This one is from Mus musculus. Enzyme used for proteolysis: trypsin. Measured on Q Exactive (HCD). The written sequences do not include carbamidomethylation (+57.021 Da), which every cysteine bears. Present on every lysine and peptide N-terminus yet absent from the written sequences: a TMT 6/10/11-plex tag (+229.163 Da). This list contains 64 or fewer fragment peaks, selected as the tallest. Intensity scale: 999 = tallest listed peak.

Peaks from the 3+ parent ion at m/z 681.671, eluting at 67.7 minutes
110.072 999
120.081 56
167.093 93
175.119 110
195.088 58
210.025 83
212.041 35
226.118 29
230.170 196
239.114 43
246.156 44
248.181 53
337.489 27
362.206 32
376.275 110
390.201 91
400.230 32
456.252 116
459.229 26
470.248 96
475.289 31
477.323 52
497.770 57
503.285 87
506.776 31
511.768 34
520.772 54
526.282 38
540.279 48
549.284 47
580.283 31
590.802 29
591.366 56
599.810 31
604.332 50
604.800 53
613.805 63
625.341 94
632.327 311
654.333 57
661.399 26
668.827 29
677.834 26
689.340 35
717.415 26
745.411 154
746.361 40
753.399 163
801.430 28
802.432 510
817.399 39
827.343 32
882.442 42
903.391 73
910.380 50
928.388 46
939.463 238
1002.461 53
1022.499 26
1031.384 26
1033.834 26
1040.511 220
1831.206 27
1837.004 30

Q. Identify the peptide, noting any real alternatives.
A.
* CLELGHTGEAGPQAM(ox)AR, probability 99%

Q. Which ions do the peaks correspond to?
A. 110.072 imm. H; 167.093 int. GH-CO; 175.119 y(1); 195.088 int. GH; 226.118 int. PQ; 230.170 intact tag; 239.114 int. HT; 246.156 y(2); 362.206 a(1); 390.201 b(1); 400.230 y(4)-CH4SO; 470.248 b(6)²⁺; 475.289 a(2); 503.285 b(2); 511.768 b(7)-H2O²⁺; 520.772 b(7)²⁺; 540.279 b(8)-H2O²⁺; 549.284 b(8)²⁺; 604.332 a(3); 604.800 b(9)-H2O²⁺; 613.805 b(9)²⁺; 625.341 y(6)-CH4SO; 632.327 b(3); 668.827 b(11)-H2O²⁺; 677.834 b(11)²⁺; 689.340 y(6); 717.415 a(4); 745.411 b(4); 746.361 y(7); 753.399 y(8)-CH4SO; 802.432 b(5); 817.399 y(8); 882.442 y(9)-CH4SO; 939.463 y(10)-CH4SO; 1040.511 y(11)-CH4SO

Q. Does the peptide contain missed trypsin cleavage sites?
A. None were missed.

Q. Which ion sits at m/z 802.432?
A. m/z: 802.432 | Ion: b(5) | Description: the first 5 residues (CLELG), charge 1+